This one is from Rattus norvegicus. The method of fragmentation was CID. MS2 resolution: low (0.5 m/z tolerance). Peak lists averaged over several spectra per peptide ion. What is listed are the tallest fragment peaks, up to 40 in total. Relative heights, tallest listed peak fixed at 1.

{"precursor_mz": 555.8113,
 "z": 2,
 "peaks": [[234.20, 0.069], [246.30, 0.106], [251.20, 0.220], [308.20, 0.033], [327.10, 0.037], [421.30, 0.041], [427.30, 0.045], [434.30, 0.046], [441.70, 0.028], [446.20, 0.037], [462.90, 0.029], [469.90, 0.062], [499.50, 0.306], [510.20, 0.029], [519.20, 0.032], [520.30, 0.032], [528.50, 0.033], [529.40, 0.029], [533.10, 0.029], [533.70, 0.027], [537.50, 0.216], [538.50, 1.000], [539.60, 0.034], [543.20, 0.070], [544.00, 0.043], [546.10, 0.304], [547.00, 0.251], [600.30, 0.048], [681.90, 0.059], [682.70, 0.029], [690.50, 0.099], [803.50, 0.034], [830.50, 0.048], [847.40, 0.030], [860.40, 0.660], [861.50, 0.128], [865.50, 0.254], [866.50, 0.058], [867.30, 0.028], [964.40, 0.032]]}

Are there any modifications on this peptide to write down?
No modification to report.

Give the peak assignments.
246.30 (y2+ +VK) | 690.50 (y6+) | 803.50 (y7+ +I) | 860.40 (y8+ +G) | 499.50 (y9++ +H) | 251.20 (b2+ +IH) | 308.20 (b3+ +G) | 421.30 (b4+ +I) | 865.50 (b8+) | 234.20 (b2-NH3+) | 847.40 (b8-H2O+) | 861.50 (y8+ isotope) | 866.50 (b8+ isotope)

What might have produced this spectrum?
IHGITVEDVK [firm, 99%]

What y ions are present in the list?
y2, y6, y7, y8 and y9.